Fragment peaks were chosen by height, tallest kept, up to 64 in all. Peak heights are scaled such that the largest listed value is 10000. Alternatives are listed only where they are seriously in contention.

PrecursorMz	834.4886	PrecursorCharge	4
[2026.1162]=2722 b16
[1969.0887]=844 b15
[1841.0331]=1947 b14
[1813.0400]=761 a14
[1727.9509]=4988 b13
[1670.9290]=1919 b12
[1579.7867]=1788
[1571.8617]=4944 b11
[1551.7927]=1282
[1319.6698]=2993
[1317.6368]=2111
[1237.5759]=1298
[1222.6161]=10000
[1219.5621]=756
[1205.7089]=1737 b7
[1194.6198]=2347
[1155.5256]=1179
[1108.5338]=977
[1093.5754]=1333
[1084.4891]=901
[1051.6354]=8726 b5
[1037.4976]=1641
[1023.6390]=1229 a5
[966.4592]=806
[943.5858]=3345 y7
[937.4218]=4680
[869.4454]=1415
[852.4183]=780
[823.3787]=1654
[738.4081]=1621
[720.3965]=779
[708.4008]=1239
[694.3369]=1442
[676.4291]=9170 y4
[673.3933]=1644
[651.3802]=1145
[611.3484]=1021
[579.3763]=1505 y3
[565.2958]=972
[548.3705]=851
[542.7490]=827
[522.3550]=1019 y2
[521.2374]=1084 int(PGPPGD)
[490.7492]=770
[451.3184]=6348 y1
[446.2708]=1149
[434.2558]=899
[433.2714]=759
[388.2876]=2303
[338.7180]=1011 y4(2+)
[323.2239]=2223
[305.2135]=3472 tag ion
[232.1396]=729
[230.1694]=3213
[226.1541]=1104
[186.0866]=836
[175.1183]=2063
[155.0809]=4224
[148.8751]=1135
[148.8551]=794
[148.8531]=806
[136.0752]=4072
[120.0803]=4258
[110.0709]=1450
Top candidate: (+304.21)-GEAGK(+304.21)PGPPGDVGLQGLPGVPGIPGAK(+304.21) 98%
Mods: a TMTpro tag on the N-terminus, a TMTpro tag on K5 and a TMTpro tag on K27 | Molecular formula: C132[13C]21H251N33[15N]6O42 | Calculated monoisotopic mass: 3333.9230 Da | Share of listed intensity explained: 41% | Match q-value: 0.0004 | From protein: Collagen alpha-1(IX) chain (Col9a1, Q05722) | Protein positions: 556-582 | Taxon: Mus musculus | Residues the ladder does not order: G1-K5, P6-G7, P8-D11, L17-V20, P21-I23

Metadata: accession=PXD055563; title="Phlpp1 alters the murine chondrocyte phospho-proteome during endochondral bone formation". The sample material stems from Mus musculus. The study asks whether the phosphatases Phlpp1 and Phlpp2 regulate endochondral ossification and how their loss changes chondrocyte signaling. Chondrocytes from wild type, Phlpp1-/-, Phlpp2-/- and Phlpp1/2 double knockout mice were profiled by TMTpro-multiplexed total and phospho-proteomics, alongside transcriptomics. The digestion used trypsin. Note that the instrument was Orbitrap Fusion Lumos.